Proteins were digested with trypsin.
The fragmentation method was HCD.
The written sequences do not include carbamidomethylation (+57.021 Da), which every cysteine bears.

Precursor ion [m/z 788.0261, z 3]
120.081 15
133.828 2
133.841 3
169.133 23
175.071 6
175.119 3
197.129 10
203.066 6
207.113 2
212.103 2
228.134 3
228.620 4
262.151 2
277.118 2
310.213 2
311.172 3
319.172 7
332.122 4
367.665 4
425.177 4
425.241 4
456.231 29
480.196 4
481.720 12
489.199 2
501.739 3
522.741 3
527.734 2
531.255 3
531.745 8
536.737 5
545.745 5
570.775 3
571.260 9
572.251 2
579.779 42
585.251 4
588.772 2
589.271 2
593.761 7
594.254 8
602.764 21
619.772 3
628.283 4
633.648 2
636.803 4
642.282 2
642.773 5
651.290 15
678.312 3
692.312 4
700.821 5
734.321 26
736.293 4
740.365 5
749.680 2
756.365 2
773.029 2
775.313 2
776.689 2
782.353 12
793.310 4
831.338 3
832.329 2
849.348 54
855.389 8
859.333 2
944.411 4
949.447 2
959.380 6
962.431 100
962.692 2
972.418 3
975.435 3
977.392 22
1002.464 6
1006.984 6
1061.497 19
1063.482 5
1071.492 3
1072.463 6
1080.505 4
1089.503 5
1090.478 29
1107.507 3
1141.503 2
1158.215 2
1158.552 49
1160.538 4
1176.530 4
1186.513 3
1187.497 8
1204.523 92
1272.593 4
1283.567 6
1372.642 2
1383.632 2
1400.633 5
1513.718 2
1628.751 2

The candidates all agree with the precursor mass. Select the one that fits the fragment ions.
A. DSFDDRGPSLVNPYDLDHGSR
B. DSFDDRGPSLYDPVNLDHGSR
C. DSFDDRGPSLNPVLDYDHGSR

DSFDDRGPSLNPVLDYDHGSR, listed as C. Count of matched b and y ions: 23 for A, 18 for B and 34 for C.

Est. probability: 0.99
What each peak is: 962.431 (y8), 1204.523 (b11), 849.348 (y7), 1158.552 (y10), 579.779 (y10^2), 1090.478 (b10), 456.231 (y4), 734.321 (y6), 169.133 (internal PV-CO), 977.392 (b9), 602.764 (b11^2), 1061.497 (y9), 651.290 (b12^2), 120.081 (imm. F), 481.720 (y8^2), 782.353 (p-NH3^3), 197.129 (internal PV), 571.260 (y5), 594.254 (b11-NH3^2), 1187.497 (b11-NH3), 593.761 (b11-H2O^2), 319.172 (y3), 959.380 (b9-H2O), 1283.567 (b12-H2O), 175.071 (a2), 1006.984 (y18^2), 1072.463 (b10-H2O), 203.066 (b2), 700.821 (b13^2), 545.745 (b10^2), 1400.633 (b13), 642.773 (b12-NH3^2), 536.737 (b10-H2O^2), 228.620 (y4^2), 636.803 (y11^2), 692.312 (b13-NH3^2), 332.122 (b3-H2O), 480.196 (b9-H2O^2), 944.411 (y8-H2O), 1176.530 (a11), 425.241 (internal PVLD), 1080.505 (y19^2), 628.283 (y11-NH3^2), 367.665 (y6^2), 425.177 (y7^2), 793.310 (b7), 736.293 (b6), 1272.593 (y11), 570.775 (y10-H2O^2), 1186.513 (b11-H2O), 1071.492 (y19-H2O^2), 531.255 (y9^2), 311.172 (internal NPV), 228.134 (internal LN), 522.741 (y9-NH3^2), 175.119 (y1), 831.338 (y7-H2O), 489.199 (b9^2), 310.213 (internal PVL), 1513.718 (b14), 642.282 (b12-H2O^2), 1372.642 (a13), 832.329 (y7-NH3), 212.103 (internal NP), 1628.751 (b15), 262.151 (y2), 749.680 (y20^3)